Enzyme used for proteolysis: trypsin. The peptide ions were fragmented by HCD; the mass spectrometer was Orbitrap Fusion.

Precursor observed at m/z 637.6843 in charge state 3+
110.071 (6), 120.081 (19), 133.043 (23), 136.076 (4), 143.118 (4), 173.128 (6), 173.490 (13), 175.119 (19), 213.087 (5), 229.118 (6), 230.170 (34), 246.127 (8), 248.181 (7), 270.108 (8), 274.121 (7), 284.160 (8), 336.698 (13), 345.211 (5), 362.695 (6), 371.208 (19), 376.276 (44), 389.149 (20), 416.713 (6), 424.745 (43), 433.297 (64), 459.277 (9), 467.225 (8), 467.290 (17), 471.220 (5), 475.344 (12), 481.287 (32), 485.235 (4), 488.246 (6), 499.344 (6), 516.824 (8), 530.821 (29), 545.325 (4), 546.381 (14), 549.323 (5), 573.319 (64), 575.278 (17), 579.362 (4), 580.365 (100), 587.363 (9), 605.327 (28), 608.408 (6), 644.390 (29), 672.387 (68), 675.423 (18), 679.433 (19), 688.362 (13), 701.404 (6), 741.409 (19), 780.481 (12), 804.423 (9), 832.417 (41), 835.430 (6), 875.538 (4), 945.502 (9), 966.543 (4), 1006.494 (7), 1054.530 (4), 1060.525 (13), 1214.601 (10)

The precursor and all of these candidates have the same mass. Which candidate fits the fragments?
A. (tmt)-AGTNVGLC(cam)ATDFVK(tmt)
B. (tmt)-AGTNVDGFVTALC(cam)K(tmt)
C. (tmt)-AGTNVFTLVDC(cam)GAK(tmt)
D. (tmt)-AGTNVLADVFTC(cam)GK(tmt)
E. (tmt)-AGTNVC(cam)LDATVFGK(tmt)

(E)
Matched b and y ions per candidate: 5 for A, 4 for B, 4 for C, 5 for D and 12 for E.

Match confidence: almost certain
Interpreted peaks: 120.08 (imm F), 133.04 (imm C(cam)), 229.12 (internal LD), 230.17 (cleaved tag), 246.13 (internal C(cam)L-28), 274.12 (internal C(cam)L), 376.28 (y1), 389.15 (internal C(cam)LD), 433.30 (y2), 459.28 (b3), 545.33 (a4), 573.32 (b4), 580.37 (y3), 644.39 (a5), 672.39 (b5), 679.43 (y4), 780.48 (y5), 804.42 (a6), 832.42 (b6), 945.50 (b7), 966.54 (y7), 1060.53 (b8), 1214.60 (b10-18)